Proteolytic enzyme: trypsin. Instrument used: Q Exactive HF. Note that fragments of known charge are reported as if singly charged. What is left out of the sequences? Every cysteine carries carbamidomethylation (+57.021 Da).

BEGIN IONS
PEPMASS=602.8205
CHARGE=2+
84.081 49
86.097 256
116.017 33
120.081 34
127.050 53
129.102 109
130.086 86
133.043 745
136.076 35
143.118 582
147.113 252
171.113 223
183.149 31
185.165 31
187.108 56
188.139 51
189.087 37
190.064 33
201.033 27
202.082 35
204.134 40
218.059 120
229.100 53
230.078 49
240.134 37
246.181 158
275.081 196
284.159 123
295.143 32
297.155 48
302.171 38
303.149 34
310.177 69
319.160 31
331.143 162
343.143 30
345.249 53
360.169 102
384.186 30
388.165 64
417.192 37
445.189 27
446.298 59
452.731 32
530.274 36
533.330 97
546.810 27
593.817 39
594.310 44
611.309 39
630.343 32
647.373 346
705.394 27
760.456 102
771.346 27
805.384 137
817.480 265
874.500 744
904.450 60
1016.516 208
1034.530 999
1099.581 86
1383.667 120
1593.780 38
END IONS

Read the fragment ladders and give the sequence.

For precursor m/z 602.8205 and charge 2+: neutral mass 1203.626 Da.

y ladder, read from the C-terminal end, beginning with water plus a proton (19.018):
y1 147.113: +128.095 = K
y2 246.181: +99.068 = V
y3 345.249: +99.068 = V
y4 446.298: +101.049 = T
y5 533.330: +87.032 = S
y6 647.373: +114.043 = N
y7 760.456: +113.083 = L/I
y8 817.480: +57.024 = G
y9 874.500: +57.020 = G
y10 1034.530: +160.030 = C(+57.02)
Interval from the last y ion to the full peptide (MH+): 170.10 = a gap, perhaps A + V, or G + L/I

b series from the N-terminal end, starting value H+ (1.007):
b2 171.113: +170.106 = a gap, perhaps A + V, or G + L/I
b3 331.143: +160.030 = C(+57.02)
b4 388.165: +57.022 = G
b5 445.189: +57.024 = G

So far the sequence reads (170.106 Da)CGGLNSTVVK, with masses in place of the unread parts. L = Leu or Ile.

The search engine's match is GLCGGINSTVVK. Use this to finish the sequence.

170.106: GL, 170.106 by calculation
Calculated mass 1203.628 Da; observed 1203.626 Da.

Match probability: 99%
What each peak is:
y10: 1034.530
immonium C(cam): 133.043
y9: 874.500
a2: 143.118
y6: 647.373
y8: 817.480
immonium L/I: 86.097
y1: 147.113
b2: 171.113
y10-H2O: 1016.516
int CGG: 275.081
b3: 331.143
y2: 246.181
int CG: 218.059
y1-H2O: 129.102
y7: 760.456
a4: 360.169
y5: 533.330
y1-NH3: 130.086
b4: 388.165
y4: 446.298
y3: 345.249
immonium K-NH3: 84.081
precursor-NH3 2+: 594.310
precursor-H2O 2+: 593.817
int ST: 189.087
a5: 417.192
int NS: 202.082
a3: 303.149
int CG-CO: 190.064
y6-NH3: 630.343
b5: 445.189